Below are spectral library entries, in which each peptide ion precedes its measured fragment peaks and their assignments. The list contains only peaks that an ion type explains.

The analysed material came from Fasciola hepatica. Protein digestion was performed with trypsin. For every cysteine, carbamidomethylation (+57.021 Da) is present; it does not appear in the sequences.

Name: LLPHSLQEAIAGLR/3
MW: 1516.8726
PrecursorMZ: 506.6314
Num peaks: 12
199.184 114 a2
345.221 163 y3
529.350 510 y5
600.377 268 y6
637.364 114 y12-18^2
643.400 114 b6-18
729.418 87 y7
857.492 114 y8
918.486 77 b8
989.539 153 b9
1057.597 239 y10
1291.715 999 y12
P(correct): 99%

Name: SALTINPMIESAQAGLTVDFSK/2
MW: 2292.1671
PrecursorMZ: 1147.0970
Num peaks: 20
329.182 100 internal-TIN
355.204 512 b4-18
373.211 598 b4
468.278 349 b5-18
486.295 199 b5
600.338 199 b6
696.349 449 y6
697.400 176 b7
809.449 164 y7
811.419 213 b8-17
866.472 999 y8
924.489 150 b9-17
937.509 376 y9
941.504 250 b9
1065.557 312 y10
1223.640 299 y12
1352.689 648 y13
1465.746 449 y14
1597.858 163 b16
1693.830 965 y16
P(correct): 99%

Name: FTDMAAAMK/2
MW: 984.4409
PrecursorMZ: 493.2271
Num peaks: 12
120.078 212 imm. F
129.100 62 y1-18
221.129 443 a2
249.122 172 b2
349.189 114 y3
364.145 114 b3
420.229 153 y4
491.262 114 y5
622.298 213 y6
737.331 999 y7
838.372 424 y8
985.438 579 precursor
P(correct): 99%

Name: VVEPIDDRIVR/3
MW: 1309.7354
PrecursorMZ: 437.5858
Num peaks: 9
171.147 220 a2
329.709 115 y5^2
492.294 131 y8^2
543.367 87 y4
547.801 218 y9-18^2
606.340 88 y10^2
756.405 87 y6-17
983.552 674 y8
1112.604 999 y9
P(correct): 98%